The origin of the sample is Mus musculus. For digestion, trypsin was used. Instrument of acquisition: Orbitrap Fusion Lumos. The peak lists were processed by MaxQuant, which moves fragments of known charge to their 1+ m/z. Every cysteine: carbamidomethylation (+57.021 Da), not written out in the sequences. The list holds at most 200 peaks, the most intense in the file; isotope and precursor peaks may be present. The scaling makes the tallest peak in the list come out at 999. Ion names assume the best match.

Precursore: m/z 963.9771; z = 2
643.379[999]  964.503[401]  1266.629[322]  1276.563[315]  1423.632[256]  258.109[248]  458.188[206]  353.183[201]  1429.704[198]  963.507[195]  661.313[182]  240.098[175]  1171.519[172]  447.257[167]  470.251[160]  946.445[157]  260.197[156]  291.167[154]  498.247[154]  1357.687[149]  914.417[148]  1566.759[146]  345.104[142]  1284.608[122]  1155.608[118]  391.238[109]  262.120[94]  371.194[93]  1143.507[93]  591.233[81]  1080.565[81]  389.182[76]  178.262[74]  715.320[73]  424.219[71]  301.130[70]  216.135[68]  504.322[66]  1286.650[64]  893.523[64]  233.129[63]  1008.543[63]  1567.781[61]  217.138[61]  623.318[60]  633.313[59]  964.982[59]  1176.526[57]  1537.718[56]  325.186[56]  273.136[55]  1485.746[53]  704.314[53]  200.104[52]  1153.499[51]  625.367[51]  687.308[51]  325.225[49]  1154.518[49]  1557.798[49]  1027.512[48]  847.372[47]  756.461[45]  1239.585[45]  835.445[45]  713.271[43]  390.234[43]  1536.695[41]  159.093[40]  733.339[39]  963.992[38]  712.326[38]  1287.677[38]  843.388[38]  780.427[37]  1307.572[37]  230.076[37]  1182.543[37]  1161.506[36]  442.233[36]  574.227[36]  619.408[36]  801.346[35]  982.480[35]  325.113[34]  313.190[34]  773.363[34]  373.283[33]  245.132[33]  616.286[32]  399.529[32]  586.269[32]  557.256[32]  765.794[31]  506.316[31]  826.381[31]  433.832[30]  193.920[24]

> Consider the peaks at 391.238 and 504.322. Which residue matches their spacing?
With a residue mass of 113.084, leucine or isoleucine (L/I) matches the gap of 113.084.

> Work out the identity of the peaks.
- 260.20: y_2
- 262.12: b_3
- 391.24: y_3
- 470.25: a_5
- 498.25: b_5
- 504.32: y_4
- 633.31: a_6
- 661.31: b_6
- 712.33: b_13(2+)
- 847.37: b_8
- 946.45: b_9
- 1080.57: y_9
- 1266.63: y_11
- 1276.56: b_12
- 1423.63: b_13
- 1429.70: y_12
- 1536.70: b_14
- 1566.76: y_13

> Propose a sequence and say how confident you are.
{"GGFVHYGEVTNDFIMLK": "99%"}